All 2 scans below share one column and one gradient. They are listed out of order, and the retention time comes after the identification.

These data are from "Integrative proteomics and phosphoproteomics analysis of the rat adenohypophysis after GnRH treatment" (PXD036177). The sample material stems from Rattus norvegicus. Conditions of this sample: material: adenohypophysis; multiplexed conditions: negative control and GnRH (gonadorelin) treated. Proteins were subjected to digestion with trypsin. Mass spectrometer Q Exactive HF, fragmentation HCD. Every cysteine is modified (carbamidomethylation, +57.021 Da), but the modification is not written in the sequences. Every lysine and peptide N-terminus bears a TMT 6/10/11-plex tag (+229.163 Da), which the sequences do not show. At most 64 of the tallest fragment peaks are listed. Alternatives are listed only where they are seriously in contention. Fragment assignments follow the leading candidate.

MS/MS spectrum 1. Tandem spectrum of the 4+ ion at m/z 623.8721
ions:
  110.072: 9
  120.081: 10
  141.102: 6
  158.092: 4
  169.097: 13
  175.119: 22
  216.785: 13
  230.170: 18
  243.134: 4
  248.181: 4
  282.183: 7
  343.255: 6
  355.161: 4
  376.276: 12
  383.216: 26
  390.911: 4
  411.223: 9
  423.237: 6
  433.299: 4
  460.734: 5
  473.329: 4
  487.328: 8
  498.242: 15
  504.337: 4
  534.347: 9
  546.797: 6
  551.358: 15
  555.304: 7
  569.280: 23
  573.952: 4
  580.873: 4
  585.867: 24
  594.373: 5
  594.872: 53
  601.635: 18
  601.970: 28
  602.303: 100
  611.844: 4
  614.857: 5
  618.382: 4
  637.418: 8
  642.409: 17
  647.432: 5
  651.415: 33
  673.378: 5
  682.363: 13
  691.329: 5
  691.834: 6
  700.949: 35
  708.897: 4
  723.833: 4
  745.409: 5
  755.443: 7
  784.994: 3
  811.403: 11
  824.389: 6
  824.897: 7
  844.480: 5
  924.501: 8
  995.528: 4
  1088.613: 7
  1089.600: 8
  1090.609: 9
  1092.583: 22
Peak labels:
110.072 imm(H)
141.102 internal-PA-28
158.092 y1-17
169.097 internal-PA
175.119 y1
230.170 cleaved tag
243.134 internal-LE
282.183 internal-PAL
383.216 y3
411.223 internal-PALE
487.328 b5(2+)
498.242 y4
546.797 y10(2+)
551.358 b6(2+)
569.280 y5
585.867 b7-18(2+)
594.872 b7(2+)
642.409 b8-18(2+)
651.415 b8(2+)
682.363 y6
700.949 b9(2+)
784.994 b11(2+)
811.403 y7
995.528 y9
1092.583 y10
ID: KISSVQSIVPALEIAN(+0.98)AHR, probability 0.99
Eluted at 45.9 min

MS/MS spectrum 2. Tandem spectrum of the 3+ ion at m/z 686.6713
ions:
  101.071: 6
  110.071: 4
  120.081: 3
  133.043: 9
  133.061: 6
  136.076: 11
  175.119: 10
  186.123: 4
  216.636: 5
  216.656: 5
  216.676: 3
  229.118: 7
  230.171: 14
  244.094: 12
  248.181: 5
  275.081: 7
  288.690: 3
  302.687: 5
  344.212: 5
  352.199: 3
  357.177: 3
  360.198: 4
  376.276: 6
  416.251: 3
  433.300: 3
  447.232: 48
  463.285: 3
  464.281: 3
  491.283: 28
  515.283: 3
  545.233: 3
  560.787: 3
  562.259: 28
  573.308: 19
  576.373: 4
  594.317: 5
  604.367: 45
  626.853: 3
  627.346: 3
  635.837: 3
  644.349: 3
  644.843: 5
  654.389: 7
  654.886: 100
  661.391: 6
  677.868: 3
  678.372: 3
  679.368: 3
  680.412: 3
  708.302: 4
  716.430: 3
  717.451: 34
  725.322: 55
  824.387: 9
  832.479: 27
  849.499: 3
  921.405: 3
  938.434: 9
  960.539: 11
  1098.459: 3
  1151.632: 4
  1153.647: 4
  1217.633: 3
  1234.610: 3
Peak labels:
101.071 imm(Q)
120.081 imm(F)
133.043 imm(C(cam))
136.076 imm(Y)
175.119 y1
229.118 internal-LD
230.171 cleaved tag
244.094 internal-DQ
275.081 internal-CN
344.212 b1
357.177 internal-LDQ
360.198 y3
447.232 y4
463.285 a2
491.283 b2
545.233 y5-17
562.259 y5
576.373 a3
604.367 b3
708.302 y6-17
717.451 b4
725.322 y6
824.387 y7
832.479 b5
921.405 y8-17
938.434 y8
960.539 b6
1098.459 y9
1234.610 b8
ID: NFILDQCNVYN(+0.98)SGQR, probability 0.99
Eluted at 40.9 min